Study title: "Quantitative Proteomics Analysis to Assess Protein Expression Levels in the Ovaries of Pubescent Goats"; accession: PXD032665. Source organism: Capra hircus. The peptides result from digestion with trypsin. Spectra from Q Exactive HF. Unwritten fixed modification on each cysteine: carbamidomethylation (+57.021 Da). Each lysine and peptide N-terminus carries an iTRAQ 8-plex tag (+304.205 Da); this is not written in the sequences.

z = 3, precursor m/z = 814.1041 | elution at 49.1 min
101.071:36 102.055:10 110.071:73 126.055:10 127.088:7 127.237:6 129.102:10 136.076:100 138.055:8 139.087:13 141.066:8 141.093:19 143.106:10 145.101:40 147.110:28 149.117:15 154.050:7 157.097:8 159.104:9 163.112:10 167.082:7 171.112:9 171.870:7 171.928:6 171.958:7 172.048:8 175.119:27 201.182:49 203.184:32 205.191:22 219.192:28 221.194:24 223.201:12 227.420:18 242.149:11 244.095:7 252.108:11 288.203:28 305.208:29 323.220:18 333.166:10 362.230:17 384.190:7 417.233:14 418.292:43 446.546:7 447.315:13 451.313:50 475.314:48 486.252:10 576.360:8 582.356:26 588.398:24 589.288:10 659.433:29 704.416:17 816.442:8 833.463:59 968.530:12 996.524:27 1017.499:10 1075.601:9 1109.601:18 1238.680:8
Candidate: LGTQEYLQQLENHMK
Est. probability: 99%
Mods: only the fixed ones
Molecular formula: C93[13C]14H174N28[15N]2O32S
Error: -5.6 ppm
Bond coverage: 11 of 14
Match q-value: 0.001
Assigned peaks:
y1 +K	451.313
y2 +M	582.356
y4++ +NH	417.233
y6 +LE	1075.601
b1 +L	418.292
b2 +G	475.314
b3 +T	576.360
b4 +Q	704.416
b5 +E	833.463
b6 +Y	996.524
b7 +L	1109.601
b5-NH3	816.442
a2	447.315
a6	968.530
LQ internal	242.149
NH internal	252.108
immonium Q	101.071
immonium E	102.055
immonium H	110.071
immonium Y	136.076
tag ion	305.208